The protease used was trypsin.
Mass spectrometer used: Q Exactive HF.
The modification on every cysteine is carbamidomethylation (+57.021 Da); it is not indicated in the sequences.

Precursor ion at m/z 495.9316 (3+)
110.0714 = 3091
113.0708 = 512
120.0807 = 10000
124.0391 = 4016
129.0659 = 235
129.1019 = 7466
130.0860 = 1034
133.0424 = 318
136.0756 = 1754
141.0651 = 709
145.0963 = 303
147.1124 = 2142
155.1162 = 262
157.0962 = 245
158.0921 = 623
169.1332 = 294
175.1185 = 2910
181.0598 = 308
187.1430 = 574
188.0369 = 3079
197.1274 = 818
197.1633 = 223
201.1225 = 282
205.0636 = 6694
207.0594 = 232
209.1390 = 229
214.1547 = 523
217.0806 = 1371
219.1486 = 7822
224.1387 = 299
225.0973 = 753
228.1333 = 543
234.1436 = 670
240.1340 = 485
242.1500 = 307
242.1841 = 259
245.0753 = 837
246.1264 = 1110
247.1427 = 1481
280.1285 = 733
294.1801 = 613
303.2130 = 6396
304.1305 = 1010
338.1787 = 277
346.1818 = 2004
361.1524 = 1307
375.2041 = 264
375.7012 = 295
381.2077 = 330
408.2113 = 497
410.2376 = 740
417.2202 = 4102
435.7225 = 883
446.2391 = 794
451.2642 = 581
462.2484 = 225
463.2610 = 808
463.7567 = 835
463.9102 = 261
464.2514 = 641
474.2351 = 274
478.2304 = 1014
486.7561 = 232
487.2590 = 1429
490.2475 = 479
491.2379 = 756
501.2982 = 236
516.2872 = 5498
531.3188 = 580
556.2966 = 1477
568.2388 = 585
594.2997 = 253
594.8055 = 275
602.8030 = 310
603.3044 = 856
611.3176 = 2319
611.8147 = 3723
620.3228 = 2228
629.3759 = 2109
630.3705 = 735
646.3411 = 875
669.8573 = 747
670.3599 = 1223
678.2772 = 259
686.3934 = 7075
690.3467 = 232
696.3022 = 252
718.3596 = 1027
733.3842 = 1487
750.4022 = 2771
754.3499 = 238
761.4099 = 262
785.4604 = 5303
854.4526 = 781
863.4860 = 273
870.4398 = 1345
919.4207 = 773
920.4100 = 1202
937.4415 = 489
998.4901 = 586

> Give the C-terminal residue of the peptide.
Arginine, i.e. R.

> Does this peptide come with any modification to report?
No, none to report.

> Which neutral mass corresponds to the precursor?
From (m/z − 1.00728) × 3 we get 1484.773 Da.

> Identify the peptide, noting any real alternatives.
FVQLQHSDIDKR (prob. 99%)

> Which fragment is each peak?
[(110.0714, "immonium H"), (120.0807, "immonium F"), (158.0921, "y1-NH3"), (175.1185, "y1"), (219.1486, "a2"), (247.1427, "b2"), (303.2130, "y2"), (375.2041, "b3"), (435.7225, "y7++"), (478.2304, "b8++"), (490.2475, "prec-NH3+++"), (491.2379, "y8-NH3++"), (531.3188, "y4"), (556.2966, "y9++"), (611.3176, "y10-H2O++"), (611.8147, "y10-NH3++"), (620.3228, "y10++"), (646.3411, "y5"), (669.8573, "y11++"), (670.3599, "y11++ isotope"), (733.3842, "y6"), (870.4398, "y7"), (937.4415, "b8-H2O"), (998.4901, "y8")]
Likely co-fragmented peptide: GM(ox)VGIVAGGGR, 2+, precursor 495.26. Ions: b2 205.0636, b3 304.1305, y4 346.1818, b4 361.1524, y5 417.2202, b5 474.2351, y6 516.2872, y8 686.3934, y9 785.4604